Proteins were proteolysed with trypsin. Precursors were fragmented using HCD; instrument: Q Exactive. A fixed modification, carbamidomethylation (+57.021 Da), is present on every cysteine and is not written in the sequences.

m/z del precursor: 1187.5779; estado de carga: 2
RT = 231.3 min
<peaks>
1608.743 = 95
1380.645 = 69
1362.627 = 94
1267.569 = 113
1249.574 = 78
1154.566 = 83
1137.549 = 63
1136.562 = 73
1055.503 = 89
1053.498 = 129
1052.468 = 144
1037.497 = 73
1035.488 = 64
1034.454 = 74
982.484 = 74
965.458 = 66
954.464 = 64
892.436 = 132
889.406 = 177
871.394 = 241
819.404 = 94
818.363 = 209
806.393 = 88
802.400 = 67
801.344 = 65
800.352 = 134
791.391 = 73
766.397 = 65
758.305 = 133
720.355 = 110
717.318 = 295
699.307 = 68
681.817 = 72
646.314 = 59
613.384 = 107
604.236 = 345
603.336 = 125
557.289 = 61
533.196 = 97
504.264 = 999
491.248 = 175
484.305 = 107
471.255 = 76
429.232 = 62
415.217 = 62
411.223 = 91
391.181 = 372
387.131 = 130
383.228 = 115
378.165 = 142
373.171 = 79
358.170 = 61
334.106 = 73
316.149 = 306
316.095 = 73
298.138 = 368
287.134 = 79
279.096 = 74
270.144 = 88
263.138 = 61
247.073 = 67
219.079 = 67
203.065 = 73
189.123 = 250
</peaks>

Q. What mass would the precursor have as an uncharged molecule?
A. (m/z − 1.00728) × 2 = 2373.141 Da.

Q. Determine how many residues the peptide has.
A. 22 residues long.

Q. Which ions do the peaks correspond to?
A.
* 189.12 = y2
* 203.07 = int N(+0.98)S
* 219.08 = a2
* 247.07 = b2
* 263.14 = int YV
* 279.10 = int DY
* 287.13 = int SAQ
* 298.14 = int IN(+0.98)S-H2O
* 316.10 = b3-H2O
* 316.15 = int IN(+0.98)S
* 334.11 = b3
* 358.17 = int SAQA
* 373.17 = y4-H2O
* 378.17 = int DYV
* 387.13 = b4-H2O
* 391.18 = y4
* 415.22 = int VIN(+0.98)S
* 429.23 = int IN(+0.98)SL
* 491.25 = int LDYV
* 504.26 = y5
* 533.20 = b5
* 603.34 = y6
* 604.24 = b6
* 699.31 = b7-H2O
* 717.32 = b7
* 766.40 = y7
* 800.35 = b8-H2O
* 801.34 = b8-NH3
* 818.36 = b8
* 871.39 = b9-H2O
* 889.41 = b9
* 1034.45 = b10-H2O
* 1052.47 = b10
* 1267.57 = b12
* 1362.63 = b13-H2O
* 1380.65 = b13
* 1608.74 = b15

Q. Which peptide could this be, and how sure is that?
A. {"DMSAQALTAYNTLLDYVIN(+0.98)SLG": "high"}

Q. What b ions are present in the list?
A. b2, b3, b5, b6, b7, b8, b9, b10, b12, b13 and b15.

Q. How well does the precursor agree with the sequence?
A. +0.1 ppm, based on a calculated m/z of 1187.5778.